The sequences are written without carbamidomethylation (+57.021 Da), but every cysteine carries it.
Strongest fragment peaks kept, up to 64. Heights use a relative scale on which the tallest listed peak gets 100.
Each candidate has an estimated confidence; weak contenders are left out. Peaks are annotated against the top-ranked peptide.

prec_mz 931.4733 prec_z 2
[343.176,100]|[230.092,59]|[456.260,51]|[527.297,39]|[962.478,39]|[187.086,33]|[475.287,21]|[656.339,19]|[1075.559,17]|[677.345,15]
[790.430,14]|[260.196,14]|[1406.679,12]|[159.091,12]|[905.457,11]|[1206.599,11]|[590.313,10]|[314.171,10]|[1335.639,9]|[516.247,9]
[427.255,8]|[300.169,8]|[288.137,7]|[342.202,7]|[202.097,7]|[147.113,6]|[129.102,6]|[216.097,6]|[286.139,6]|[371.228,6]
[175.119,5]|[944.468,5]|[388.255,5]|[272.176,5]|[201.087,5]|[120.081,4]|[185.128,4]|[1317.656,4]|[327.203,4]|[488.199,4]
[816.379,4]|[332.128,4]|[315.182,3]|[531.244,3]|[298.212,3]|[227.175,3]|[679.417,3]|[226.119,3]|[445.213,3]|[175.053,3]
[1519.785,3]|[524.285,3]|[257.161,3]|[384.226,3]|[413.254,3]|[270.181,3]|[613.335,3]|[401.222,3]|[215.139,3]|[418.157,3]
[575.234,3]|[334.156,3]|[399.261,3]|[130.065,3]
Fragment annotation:
y1 +K 147.113
y2 +L 260.196
y3 +Q 388.255
y4 +S 475.287
y5 +D 590.313
y6 +S 677.345
y7 +L 790.430
y8 +D 905.457
y9 +G 962.478
y10 +L 1075.559
y11 +M 1206.599
y12 +E 1335.639
y13 +A 1406.679
b1 +(+43.01)-W 230.092
b2 +L 343.176
b3 +L 456.260
b4 +A 527.297
b5 +E 656.339
y1-H2O 129.102
y3-NH3 371.228
y9-H2O 944.468
a1 202.097
a2 315.182
LA internal 185.128
AE internal 201.087
SQ internal 216.097
LL internal 227.175
LGD internal 286.139
LLA internal 298.212
LAE internal 314.171
AEM internal 332.128
SDSQ internal 418.157
LLAE internal 427.255
LAEM internal 445.213
immonium W 159.091
Sequence: (+43.01)-WLLAEMLGDLSDSQLK
Estimated confidence: confident
Competing matches: none
Chemical formula: C82H132N20O27S; Protein: Eukaryotic translation initiation factor 3 subunit K (EIF3K, Q9UBQ5); Location: 156-171; Taxon: Homo sapiens; Order taken from the database: none

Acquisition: The sample material stems from Homo sapiens. Conditions of this sample: clinical group: histologically normal; time: adult; material: monocytes; extract: basic reversed-phase peptide fractionation; method: basic reversed-phase fractionation, LTQ Orbitrap Elite; fraction: 05. The peptides come from proteins digested with trypsin. Fragmented using HCD.